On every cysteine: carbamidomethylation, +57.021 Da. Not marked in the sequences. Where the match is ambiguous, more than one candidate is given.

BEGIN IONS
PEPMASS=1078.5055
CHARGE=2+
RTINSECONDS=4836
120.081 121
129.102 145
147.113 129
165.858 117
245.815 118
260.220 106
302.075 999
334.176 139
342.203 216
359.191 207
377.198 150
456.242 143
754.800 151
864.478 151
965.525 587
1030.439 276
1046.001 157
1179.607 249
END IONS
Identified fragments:
147.113: y1+
377.198: y3+
864.478: y8+
965.525: y9+
1179.607: y11+
129.102: y1-H2O+
359.191: y3-H2O+
342.203: internal LVE
120.081: immonium F
Best hit: VDTEM(ox)QEQDVTFGALVETK (90%)
Modified residues: oxidation on M5; Formula: C91H146N22O36S; Theoretical neutral mass: 2154.9991 Da; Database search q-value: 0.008; Measured neutral mass: 2154.996 Da; Stretches of unproven order: V1-Q8, D9-V10, F12-V16, E17-T18

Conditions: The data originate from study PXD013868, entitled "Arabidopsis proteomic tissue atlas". The sample is from Arabidopsis thaliana. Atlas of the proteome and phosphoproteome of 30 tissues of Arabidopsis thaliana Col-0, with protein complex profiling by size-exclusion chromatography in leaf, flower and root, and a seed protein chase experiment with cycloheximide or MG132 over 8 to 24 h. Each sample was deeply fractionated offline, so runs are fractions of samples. The enzyme used for digestion was trypsin. The instrument in this experiment was Q Exactive HF; ions were fragmented by HCD.